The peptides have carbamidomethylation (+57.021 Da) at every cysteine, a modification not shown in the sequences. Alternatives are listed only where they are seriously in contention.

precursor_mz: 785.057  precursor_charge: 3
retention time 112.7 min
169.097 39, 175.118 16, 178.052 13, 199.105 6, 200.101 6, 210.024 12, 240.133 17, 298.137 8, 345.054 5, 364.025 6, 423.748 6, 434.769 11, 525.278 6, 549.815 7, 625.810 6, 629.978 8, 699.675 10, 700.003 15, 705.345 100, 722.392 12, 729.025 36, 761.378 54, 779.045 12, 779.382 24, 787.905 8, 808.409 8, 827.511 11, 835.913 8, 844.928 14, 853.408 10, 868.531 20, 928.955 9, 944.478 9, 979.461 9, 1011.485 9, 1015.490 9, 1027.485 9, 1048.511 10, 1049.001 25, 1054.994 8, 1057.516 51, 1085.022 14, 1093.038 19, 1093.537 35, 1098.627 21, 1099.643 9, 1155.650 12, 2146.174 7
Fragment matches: 169.097 b2 | 175.118 y1 | 240.133 b3 | 298.137 int. APE | 705.345 y18^3+ | 722.392 y12^2+ | 729.025 y19^3+ | 761.378 b14^2+ | 779.045 prec-18^3+ | 779.382 prec-17^3+ | 835.913 y14-17^2+ | 944.478 y16^2+ | 1048.511 y18-18^2+ | 1049.001 y18-17^2+ | 1057.516 y18^2+ | 1093.038 y19^2+ | 1093.537 y19^2+ iso1
Potential peptides:
* APAPEAEDEEVARRLWAESAR (0.90)
Modifications: none; Bond coverage: 6 of 20; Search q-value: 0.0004; Protein match: Retinol dehydrogenase 13 (RDH13, Q8NBN7); Taxon: Homo sapiens; Neutral mass: 2352.149 Da; Residues whose order the peaks leave open: A1-P2, P4-E5, A6-E9, E10-R14, L15-A20

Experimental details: Organisms in this study: Homo sapiens and Mus musculus. The protease here was trypsin. Source instrument: Q Exactive.